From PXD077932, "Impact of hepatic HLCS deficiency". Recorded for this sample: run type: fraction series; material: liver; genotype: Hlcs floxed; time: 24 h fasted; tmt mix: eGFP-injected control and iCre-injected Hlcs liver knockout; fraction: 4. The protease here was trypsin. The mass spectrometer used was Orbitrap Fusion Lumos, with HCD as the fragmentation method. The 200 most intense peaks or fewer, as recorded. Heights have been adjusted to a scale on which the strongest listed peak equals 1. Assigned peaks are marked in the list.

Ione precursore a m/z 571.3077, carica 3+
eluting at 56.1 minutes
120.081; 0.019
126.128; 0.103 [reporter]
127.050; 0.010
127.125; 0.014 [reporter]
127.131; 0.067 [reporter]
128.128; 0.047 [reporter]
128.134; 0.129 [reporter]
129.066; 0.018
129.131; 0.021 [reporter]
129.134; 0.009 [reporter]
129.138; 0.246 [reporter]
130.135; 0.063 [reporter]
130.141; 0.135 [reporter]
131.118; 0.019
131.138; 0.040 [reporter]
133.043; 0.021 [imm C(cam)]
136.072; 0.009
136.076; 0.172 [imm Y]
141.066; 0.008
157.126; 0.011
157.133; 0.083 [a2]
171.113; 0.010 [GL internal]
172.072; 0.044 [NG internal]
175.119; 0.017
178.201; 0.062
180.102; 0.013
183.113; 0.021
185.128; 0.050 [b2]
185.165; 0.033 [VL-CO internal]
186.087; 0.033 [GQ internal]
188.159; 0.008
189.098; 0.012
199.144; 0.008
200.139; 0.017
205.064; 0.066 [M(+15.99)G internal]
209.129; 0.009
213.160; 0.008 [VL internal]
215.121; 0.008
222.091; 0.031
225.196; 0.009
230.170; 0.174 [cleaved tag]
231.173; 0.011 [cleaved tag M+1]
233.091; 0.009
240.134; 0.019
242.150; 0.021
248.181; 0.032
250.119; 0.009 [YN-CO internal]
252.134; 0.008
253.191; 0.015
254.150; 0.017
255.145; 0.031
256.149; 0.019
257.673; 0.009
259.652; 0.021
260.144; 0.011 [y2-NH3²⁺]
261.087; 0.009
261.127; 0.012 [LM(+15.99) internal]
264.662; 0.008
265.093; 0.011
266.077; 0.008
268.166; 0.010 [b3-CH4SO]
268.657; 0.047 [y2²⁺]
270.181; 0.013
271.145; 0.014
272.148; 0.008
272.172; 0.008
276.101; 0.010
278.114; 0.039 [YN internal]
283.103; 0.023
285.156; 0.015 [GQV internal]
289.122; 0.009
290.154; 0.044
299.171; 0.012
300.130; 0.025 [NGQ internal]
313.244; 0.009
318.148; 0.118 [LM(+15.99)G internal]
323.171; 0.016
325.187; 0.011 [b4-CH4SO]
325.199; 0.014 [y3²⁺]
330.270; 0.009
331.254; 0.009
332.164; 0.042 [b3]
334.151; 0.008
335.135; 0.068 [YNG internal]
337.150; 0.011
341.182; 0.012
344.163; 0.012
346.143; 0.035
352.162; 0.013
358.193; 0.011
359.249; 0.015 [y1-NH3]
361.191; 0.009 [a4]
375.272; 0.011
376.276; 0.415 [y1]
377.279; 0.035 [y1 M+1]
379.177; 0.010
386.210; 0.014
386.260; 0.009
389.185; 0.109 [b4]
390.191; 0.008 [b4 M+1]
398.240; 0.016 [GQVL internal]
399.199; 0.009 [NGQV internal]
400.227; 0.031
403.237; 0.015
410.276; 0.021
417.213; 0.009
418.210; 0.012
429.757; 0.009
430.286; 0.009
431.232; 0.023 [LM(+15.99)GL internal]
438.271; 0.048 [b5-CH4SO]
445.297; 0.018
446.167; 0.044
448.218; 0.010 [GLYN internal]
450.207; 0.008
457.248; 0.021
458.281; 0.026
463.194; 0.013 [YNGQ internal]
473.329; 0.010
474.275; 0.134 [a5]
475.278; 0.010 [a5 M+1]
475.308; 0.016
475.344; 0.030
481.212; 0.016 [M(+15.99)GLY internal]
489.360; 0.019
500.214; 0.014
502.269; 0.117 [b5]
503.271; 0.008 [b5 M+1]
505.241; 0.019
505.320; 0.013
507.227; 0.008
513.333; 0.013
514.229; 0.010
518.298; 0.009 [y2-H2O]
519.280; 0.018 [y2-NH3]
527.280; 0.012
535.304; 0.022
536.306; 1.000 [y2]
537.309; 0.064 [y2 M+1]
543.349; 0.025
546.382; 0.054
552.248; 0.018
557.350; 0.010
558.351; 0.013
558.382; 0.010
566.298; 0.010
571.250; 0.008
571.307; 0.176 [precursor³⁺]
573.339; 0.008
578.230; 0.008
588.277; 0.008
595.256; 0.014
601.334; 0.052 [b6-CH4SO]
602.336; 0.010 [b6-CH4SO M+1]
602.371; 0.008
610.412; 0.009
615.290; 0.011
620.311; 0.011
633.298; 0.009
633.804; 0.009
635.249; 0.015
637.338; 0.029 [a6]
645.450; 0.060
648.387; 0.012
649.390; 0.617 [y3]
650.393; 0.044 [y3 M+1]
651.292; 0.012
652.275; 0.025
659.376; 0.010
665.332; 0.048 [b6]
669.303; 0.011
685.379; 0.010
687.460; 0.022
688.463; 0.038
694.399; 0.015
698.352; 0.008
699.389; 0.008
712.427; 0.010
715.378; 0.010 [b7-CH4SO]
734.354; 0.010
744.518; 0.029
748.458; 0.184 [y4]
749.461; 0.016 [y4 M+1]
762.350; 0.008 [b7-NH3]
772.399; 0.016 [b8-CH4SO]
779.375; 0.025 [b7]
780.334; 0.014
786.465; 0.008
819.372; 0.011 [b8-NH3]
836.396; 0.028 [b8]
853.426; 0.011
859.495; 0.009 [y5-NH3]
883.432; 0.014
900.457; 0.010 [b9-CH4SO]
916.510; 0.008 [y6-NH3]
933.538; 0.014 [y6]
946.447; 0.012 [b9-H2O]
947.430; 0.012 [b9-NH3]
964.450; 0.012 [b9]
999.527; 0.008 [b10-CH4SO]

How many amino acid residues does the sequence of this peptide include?
Its length is 13 residues.

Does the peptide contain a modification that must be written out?
Yes (oxidation on M3, carbamidomethylation on C12 and a TMT 6/10/11-plex tag on K13).

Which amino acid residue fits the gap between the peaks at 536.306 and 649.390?
Observed 113.084, residue mass 113.084, matched to leucine or isoleucine (L/I).

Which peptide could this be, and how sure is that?
ALM(+15.99)GLYNGQVLC(+57.02)K(+229.16)
Confidence: high

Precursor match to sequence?
The calculated m/z is 571.3073, so the error is +0.7 ppm.